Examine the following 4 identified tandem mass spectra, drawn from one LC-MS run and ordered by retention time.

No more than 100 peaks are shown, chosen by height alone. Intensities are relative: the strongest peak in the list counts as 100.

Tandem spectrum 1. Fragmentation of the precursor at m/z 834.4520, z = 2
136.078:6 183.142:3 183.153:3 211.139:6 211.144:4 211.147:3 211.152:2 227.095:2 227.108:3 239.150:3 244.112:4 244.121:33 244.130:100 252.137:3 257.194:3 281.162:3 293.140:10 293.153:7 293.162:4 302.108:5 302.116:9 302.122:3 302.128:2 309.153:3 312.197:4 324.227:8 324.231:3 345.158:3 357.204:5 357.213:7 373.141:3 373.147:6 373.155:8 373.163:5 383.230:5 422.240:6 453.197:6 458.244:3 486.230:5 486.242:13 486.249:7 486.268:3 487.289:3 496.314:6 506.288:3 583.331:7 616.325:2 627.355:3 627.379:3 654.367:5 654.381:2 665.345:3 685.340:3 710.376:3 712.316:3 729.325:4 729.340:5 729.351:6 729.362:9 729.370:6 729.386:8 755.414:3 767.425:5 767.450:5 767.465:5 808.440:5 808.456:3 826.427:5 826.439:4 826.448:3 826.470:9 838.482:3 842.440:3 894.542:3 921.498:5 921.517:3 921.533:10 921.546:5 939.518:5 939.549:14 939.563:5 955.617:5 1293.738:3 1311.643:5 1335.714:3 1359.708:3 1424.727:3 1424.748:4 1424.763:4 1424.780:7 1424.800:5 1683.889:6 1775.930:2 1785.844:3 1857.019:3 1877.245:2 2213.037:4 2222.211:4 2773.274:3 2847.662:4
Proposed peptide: ATPLLMQALPM(ox)GALPQ
Confidence: confident
Also possible: n/a
Protein's organism: Homo sapiens
Stretches of unproven order: A1-L4, P10-A13, P15-Q16
Assigned peaks: 244.130 (y(2)), 252.137 (b(3)-18), 302.116 (int PM(ox)G), 312.197 (int TPL), 324.227 (int PLL), 357.213 (y(3)), 373.155 (int PM(ox)GA), 383.230 (b(4)), 486.242 (int PM(ox)GAL), 486.268 (int LLMQ), 496.314 (b(5)), 583.331 (int PLLMQ), 627.355 (b(6)), 654.367 (int PLLMQA), 729.362 (y(7)), 755.414 (b(7)), 808.440 (b(8)-18), 826.448 (b(8)), 842.440 (y(8)), 921.517 (b(9)-18), 1424.763 (b(14))

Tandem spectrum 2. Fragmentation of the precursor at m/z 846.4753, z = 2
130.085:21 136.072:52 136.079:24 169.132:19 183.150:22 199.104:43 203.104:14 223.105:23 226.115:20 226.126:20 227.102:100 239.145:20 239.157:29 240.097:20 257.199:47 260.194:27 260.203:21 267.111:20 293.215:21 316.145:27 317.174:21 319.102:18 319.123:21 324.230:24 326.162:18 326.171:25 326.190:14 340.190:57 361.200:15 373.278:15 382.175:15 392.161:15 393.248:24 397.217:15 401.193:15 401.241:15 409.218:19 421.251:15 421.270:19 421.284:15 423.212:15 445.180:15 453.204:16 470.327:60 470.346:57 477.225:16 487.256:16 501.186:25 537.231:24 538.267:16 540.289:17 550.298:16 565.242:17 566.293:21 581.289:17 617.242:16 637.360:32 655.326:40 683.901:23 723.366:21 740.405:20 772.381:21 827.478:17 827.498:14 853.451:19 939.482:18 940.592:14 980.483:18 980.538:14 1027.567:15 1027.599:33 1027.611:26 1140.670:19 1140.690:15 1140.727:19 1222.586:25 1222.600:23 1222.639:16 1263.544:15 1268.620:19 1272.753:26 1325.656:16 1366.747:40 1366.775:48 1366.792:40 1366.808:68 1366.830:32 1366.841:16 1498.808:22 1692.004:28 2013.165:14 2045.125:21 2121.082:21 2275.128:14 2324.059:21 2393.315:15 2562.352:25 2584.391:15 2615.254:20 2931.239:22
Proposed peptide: VPEPELSLDLEPLLK
Confidence: confident
Also possible: n/a
Protein's organism: Homo sapiens
Stretches of unproven order: V1-E3, L10-E11, L14-K15
Assigned peaks: 130.085 (y(1)-17), 169.132 (a(2)), 260.194 (y(2)), 326.171 (b(3)), 373.278 (y(3)), 423.212 (b(4)), 470.327 (y(4)), 683.901 (y(12)^2), 827.478 (y(7)), 940.592 (y(8)), 980.483 (b(9)), 1027.599 (y(9)), 1140.690 (y(10)), 1222.639 (b(11)), 1366.775 (y(12))

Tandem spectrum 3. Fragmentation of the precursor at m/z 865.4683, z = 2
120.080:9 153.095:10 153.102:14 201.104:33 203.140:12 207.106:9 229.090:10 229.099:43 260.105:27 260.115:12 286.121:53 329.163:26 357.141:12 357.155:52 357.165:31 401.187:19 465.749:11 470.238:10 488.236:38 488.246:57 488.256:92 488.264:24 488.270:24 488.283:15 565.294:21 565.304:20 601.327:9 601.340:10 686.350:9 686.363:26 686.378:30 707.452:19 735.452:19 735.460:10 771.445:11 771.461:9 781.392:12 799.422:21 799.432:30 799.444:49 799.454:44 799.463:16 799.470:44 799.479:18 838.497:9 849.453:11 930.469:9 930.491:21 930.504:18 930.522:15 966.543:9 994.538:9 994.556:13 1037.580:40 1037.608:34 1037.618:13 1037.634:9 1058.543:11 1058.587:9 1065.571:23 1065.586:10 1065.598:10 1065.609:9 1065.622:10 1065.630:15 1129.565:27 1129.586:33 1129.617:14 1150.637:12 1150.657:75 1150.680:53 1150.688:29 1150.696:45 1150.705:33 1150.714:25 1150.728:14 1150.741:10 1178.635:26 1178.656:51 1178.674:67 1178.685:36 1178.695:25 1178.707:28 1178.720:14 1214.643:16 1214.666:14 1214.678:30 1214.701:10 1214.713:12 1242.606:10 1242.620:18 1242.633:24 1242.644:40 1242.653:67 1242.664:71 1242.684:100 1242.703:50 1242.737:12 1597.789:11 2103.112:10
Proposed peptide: RM(ox)ATPLLMQALPMGAL
Confidence: fairly confident
Also possible: n/a
Protein's organism: Homo sapiens
Stretches of unproven order: R1-L6, P12-G14, A15-L16
Assigned peaks: 203.140 (y(2)), 357.165 (b(3)-18), 465.749 (b(8)^2), 488.256 (y(5)), 565.294 (b(10)^2), 601.340 (y(6)), 686.363 (b(6)), 735.452 (b(7)-64), 771.461 (a(7)), 799.454 (b(7)), 930.491 (b(8)), 994.556 (b(9)-64), 1058.543 (b(9)), 1065.586 (b(10)-64), 1129.586 (b(10)), 1178.674 (b(11)-64), 1214.678 (a(11)), 1242.664 (b(11))

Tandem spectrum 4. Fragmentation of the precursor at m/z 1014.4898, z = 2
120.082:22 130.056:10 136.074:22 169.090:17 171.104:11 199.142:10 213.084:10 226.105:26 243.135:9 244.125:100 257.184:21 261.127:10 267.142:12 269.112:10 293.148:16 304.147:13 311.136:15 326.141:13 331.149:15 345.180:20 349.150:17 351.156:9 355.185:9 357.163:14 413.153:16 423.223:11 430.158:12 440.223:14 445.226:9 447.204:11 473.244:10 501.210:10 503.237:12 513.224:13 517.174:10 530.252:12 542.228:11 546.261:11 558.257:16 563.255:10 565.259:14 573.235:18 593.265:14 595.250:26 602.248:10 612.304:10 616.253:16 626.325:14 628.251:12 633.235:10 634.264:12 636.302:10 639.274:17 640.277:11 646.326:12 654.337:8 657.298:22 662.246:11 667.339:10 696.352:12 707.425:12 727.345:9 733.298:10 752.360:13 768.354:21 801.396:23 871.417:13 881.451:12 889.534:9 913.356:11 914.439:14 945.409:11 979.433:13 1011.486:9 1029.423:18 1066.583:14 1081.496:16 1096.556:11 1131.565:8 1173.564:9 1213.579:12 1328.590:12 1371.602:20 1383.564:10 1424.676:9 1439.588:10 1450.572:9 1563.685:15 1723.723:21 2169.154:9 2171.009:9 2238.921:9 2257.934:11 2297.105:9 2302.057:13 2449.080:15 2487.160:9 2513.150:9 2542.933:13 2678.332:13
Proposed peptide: QWDQVEQDLADELITPQ
Confidence: fairly confident
Also possible: n/a
Protein's organism: Homo sapiens
Stretches of unproven order: Q1-D3, Q4-V5, E6-D8, L9-A10, E12-I14, P16-Q17
Assigned peaks: 244.125 (y(2)), 345.180 (y(3)), 413.153 (b(3)-17), 430.158 (b(3)), 639.274 (b(5)-18), 640.277 (b(5)-18 isotope), 657.298 (b(5)), 768.354 (b(6)-18), 1029.423 (b(8)), 1096.556 (y(10)-18), 1213.579 (b(10)), 1328.590 (b(11)), 1439.588 (b(12)-18)

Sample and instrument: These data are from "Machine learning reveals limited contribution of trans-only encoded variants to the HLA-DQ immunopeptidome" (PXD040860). Sample organism: Homo sapiens. HLA-DQ affinity purification with SPVL3 antibody from cell pellets, acid elution, offline C18 RP-HPLC fractionation at pH 2 (2-min fractions), with iRT peptides added; nanoLC C18 gradient, TripleTOF 5600, positive mode IDA with CID. No protease digestion was performed before the peptides were measured. MS instrument: TripleTOF 5600.